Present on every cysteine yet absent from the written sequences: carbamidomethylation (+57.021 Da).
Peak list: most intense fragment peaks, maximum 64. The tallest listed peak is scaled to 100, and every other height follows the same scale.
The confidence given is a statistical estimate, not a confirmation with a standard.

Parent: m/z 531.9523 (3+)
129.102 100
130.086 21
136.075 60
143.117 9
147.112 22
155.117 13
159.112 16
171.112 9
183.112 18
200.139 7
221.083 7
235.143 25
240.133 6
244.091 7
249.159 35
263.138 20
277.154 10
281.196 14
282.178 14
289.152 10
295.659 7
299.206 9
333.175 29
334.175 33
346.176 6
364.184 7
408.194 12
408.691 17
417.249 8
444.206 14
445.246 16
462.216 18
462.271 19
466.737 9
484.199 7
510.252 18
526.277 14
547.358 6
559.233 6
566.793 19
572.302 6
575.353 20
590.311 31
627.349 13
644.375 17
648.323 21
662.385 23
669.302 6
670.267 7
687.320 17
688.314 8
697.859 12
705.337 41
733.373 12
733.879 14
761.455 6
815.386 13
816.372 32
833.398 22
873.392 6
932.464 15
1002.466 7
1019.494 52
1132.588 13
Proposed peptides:
- KAVYISVQDKEGEK (0.99)
Modifications: none; Monoisotopic mass: 1592.8410 Da; Precursor mass error: -3.7 ppm; Intensity explained: 89%; Cleavages seen: 12 of 13; Source protein: Protein PBDC1 (PBDC1, Q9BVG4); Residues: 156-169; Organism: Homo sapiens; Residues the ladder does not order: G12-E13
Peak assignments: 129.102 = y1-H2O+; 130.086 = y1-NH3+; 136.075 = immonium Y; 143.117 = int AV-CO; 147.112 = y1+; 171.112 = int AV; 183.112 = b2-NH3+; 200.139 = b2+; 235.143 = int VY-CO; 244.091 = int QD; 249.159 = int YI-CO; 263.138 = int VY; 277.154 = int YI; 281.196 = b3-H2O+; 282.178 = b3-NH3+; 295.659 = y5++; 299.206 = b3+; 333.175 = y3+; 334.175 = int AVY; 346.176 = int YIS-H2O; 364.184 = int YIS; 408.194 = y7-H2O++; 408.691 = y7-NH3++; 444.206 = y4-H2O+; 445.246 = b4-NH3+; 462.216 = y4+; 462.271 = b4+; 466.737 = y8++; 510.252 = y9++; 526.277 = precursor-NH3+++; 547.358 = a5+; 566.793 = y10++; 572.302 = y5-H2O+; 575.353 = b5+; 590.311 = y5+; 644.375 = b6-H2O+; 648.323 = y11++; 662.385 = b6+; 688.314 = y6-NH3+; 697.859 = y12++; 705.337 = y6+; 733.373 = y13++; 733.879 = y13++ 13C; 761.455 = b7+; 815.386 = y7-H2O+; 816.372 = y7-NH3+; 833.398 = y7+; 932.464 = y8+; 1002.466 = y9-NH3+; 1019.494 = y9+; 1132.588 = y10+

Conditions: Sample from Homo sapiens. Fragmentation used: HCD.